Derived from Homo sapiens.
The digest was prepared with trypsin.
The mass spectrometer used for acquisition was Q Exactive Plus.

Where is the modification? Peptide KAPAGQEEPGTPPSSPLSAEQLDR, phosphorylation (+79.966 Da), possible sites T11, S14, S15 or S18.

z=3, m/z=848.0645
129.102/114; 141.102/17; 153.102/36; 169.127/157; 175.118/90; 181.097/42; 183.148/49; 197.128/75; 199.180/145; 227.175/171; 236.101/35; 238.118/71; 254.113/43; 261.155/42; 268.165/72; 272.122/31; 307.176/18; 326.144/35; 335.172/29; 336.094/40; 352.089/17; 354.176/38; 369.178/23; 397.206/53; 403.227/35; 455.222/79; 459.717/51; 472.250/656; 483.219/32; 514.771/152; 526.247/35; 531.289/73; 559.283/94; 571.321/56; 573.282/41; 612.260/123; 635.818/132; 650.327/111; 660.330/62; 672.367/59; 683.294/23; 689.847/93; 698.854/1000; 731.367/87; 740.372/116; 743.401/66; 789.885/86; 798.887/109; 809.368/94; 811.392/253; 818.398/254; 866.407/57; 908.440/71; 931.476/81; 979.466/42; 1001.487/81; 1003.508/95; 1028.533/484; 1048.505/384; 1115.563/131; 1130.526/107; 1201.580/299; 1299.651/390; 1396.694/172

With the modification at T11, the peptide reads KAPAGQEEPGT(+79.97)PPSSPLSAEQLDR. ion(s): y13(2+) at 698.854, y12 at 1299.651 and y13 at 1396.694 | fits: T11 | does not fit: S14. Checked against y13(2+) at 698.854, y12 at 1299.651 and y13 at 1396.694: T11 fits, no fit for S15. T11 fits y13(2+) at 698.854, y9 at 1028.533 and y12 at 1299.651; the alternative, S18, fails to.

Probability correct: 0.99
Fragment annotation: 175.118 y1; 254.113 int PSS-H2O; 272.122 int PSS; 336.094 int PGT(+79.97); 354.176 int PAGQ; 369.178 int PPSS; 403.227 y3; 483.219 int PAGQE; 514.771 y9(2+); 531.289 y4; 573.282 b12-H3PO4(2+); 612.260 int PAGQEE; 650.327 y12(2+); 660.330 y5; 689.847 y13-H2O(2+); 698.854 y13(2+); 731.367 y6; 740.372 y14-H3PO4(2+); 811.392 b8; 818.398 y7; 866.407 y16(2+); 908.440 b9; 931.476 y8; 1028.533 y9; 1048.505 b11-H3PO4; 1115.563 y10; 1299.651 y12; 1396.694 y13